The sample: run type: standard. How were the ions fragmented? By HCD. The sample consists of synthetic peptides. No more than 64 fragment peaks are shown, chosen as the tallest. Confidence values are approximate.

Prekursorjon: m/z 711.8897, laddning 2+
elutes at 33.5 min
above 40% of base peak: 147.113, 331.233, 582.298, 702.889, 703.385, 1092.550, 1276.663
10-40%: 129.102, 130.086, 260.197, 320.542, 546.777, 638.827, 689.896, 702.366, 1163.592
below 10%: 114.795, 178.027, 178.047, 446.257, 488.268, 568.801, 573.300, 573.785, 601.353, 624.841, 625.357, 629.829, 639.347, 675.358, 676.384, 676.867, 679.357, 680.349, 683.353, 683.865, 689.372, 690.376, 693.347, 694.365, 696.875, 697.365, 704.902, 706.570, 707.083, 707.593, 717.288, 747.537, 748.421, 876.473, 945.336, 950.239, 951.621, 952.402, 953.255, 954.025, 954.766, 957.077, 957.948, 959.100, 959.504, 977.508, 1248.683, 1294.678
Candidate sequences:
  APYRIFQTDAIK [almost certain, 99%]
Modified residues: none
Theoretical neutral mass: 1421.7667 Da
Precursor error: -1.3 ppm
Neutral mass: 1421.765 Da
Order not fixed by the main ion series: P2-R4
Matched peaks: y1-H2O = 129.102, y1-NH3 = 130.086, y1 = 147.113, y2 = 260.197, y3 = 331.233, y4 = 446.257, b4 = 488.268, b9^2 = 546.777, b10-H2O^2 = 573.300, b10-NH3^2 = 573.785, b10^2 = 582.298, b5 = 601.353, b11-H2O^2 = 629.829, b11^2 = 638.827, y6 = 675.358, y11^2 = 676.384, prec-H2O^2 = 702.889, prec-NH3^2 = 703.385, b6 = 748.421, b7 = 876.473, b8-H2O = 959.504, b8 = 977.508, b9 = 1092.550, b10 = 1163.592, a11 = 1248.683, b11 = 1276.663